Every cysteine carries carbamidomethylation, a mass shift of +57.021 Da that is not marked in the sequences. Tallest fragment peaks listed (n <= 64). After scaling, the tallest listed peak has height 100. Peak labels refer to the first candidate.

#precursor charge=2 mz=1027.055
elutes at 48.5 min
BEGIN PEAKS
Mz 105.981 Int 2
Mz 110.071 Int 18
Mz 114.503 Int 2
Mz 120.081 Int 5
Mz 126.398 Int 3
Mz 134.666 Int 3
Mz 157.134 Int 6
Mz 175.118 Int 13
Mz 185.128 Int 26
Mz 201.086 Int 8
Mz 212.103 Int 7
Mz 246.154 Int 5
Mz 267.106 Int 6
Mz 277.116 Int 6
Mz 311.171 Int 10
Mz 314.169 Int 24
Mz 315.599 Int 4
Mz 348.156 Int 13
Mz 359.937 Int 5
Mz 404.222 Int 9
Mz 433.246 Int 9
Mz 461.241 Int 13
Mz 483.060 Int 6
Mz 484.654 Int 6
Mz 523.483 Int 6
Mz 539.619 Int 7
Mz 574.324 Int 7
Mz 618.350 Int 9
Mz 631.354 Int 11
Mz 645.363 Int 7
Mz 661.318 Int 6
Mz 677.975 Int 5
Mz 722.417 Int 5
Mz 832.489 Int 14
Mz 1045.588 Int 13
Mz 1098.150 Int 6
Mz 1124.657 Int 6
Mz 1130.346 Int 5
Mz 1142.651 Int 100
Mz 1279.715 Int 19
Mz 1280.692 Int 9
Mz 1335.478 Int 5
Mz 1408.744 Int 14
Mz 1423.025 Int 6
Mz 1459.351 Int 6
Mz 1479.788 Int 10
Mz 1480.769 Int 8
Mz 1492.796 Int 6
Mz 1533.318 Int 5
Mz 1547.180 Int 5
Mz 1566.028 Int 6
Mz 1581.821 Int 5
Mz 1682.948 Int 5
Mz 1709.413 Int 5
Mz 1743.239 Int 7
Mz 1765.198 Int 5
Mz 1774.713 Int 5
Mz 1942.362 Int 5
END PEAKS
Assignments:
110.071	immonium H
120.081	immonium F
157.134	a2
175.118	y1
185.128	b2
201.086	internal-AE
212.103	internal-PN
246.154	y2
267.106	internal-EH
277.116	internal-EF
311.171	internal-PNV
314.169	b3
348.156	internal-AEF
404.222	y4
433.246	a4
461.241	b4
574.324	b5
618.350	y6
631.354	y12-H2O(2+)
645.363	b6
832.489	y8
1045.588	y10
1124.657	y11-H2O
1142.651	y11
1279.715	y12
1408.744	y13
1479.788	y14
Ranking:
  LAEFLAEHPNVTLTISAAR	confident, 99%
Modified residues: none | Calculated monoisotopic mass: 2052.1004 Da | Measured neutral mass: 2052.095 Da

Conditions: Sample details: run type: standard. Fragmentation was carried out by HCD. The peptides are synthetic standards.